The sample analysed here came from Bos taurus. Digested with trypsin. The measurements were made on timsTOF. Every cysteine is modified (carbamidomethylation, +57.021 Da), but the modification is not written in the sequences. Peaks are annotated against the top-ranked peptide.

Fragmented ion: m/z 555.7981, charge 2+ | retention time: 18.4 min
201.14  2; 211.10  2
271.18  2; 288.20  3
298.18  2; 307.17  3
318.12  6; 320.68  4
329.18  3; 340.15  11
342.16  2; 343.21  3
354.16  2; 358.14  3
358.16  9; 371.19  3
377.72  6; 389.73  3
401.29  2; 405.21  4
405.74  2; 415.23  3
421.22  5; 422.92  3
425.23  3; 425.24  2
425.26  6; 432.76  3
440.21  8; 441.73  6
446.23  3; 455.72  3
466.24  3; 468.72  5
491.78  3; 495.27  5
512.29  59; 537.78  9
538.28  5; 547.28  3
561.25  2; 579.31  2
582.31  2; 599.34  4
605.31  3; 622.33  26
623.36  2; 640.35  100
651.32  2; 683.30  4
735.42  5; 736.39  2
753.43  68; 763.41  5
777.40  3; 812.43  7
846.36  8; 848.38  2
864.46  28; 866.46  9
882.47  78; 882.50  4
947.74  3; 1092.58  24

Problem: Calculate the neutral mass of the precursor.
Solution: 1109.582 Da, calculated as (m/z − 1.00728) × 2.

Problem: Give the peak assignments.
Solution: 288.20 = y2, 425.26 = y3, 512.29 = y4, 640.35 = y5, 320.68 = y5^2+, 753.43 = y6, 882.47 = y7, 358.16 = b3, 271.18 = y2-17, 495.27 = y4-17, 735.42 = y6-18, 864.46 = y7-18, 211.10 = b2-18, 340.15 = b3-18, 329.18 = int IQS, 371.19 = int EIQ, 466.24 = int IQSH

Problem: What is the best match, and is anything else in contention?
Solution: {"EVEIQSHLR": "99%"}

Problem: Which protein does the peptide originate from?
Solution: Aurora kinase A (AURKA, Q2TA06), residues 181 to 189.

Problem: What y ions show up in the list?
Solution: y2, y3, y4, y5, y6 and y7.

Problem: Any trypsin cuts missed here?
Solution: No missed cleavages.